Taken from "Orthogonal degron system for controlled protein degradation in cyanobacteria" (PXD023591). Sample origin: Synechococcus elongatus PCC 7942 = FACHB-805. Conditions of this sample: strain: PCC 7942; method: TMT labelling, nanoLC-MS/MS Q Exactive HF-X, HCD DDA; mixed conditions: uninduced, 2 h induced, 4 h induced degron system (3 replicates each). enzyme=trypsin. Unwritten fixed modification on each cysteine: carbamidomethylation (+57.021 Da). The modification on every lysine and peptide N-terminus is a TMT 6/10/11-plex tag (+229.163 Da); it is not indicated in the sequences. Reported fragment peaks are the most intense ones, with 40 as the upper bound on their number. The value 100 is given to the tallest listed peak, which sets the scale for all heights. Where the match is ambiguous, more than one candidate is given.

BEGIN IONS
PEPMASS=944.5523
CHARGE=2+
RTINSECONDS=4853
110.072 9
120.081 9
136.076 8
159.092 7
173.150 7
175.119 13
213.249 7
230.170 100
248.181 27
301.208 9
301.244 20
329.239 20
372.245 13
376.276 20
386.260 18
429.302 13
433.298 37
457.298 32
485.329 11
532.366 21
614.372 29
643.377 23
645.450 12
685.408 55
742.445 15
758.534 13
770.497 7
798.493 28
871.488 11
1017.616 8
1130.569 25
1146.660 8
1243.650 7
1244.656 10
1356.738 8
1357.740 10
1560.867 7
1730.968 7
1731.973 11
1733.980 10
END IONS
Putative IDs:
1. VGAWVESGDILVGK, 99%
Intensity explained: 61% | Cleavages seen: 11 of 13 | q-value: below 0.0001
Labelled peaks: 376.276 = y1 | 433.298 = y2 | 532.366 = y3 | 645.450 = y4 | 758.534 = y5 | 1017.616 = y8 | 1146.660 = y9 | 329.239 = b1 | 386.260 = b2 | 457.298 = b3 | 643.377 = b4 | 742.445 = b5 | 871.488 = b6 | 1130.569 = b9 | 1243.650 = b10 | 1356.738 = b11 | 301.244 = a1 | 429.302 = a3 | 159.092 = imm W | 230.170 = intact tag | 1357.740 = b11 M+1